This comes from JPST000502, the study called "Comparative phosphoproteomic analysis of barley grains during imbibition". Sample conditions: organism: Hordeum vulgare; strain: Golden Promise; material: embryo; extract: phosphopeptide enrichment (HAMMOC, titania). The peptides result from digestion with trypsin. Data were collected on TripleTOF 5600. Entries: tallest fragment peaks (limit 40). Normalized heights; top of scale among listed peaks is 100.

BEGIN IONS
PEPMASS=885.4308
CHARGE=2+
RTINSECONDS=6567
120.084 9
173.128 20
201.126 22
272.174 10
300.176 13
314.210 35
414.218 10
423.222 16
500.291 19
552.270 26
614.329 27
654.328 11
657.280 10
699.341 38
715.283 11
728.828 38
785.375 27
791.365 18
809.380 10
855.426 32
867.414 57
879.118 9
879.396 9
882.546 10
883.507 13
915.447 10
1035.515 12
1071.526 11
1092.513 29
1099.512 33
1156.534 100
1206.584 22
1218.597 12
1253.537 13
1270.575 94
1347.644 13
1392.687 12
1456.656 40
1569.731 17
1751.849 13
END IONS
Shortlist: {"TVIWNGPM(+15.99)GVFEFEK": "99%"}
Calculated mass: 1768.8494 Da
Bonds covered: 9 of 14
Precursor neutral mass: 1768.847 Da
Marked peaks: {"y3": 423.222, "y4": 552.270, "y5": 699.341, "y7": 855.426, "y9": 1099.512, "y10": 1156.534, "y11": 1270.575, "y12": 1456.656, "y12 2+": 728.828, "y13": 1569.731, "y13 2+": 785.375, "b2": 201.126, "b3": 314.210, "b4": 500.291, "b5": 614.329, "b8": 915.447, "b10": 1071.526, "b11": 1218.597, "b12": 1347.644, "y9-CH4SO": 1035.515, "y11-CH4SO": 1206.584, "y11-NH3": 1253.537, "b6-NH3": 654.328, "a2": 173.128, "imm(F)": 120.084}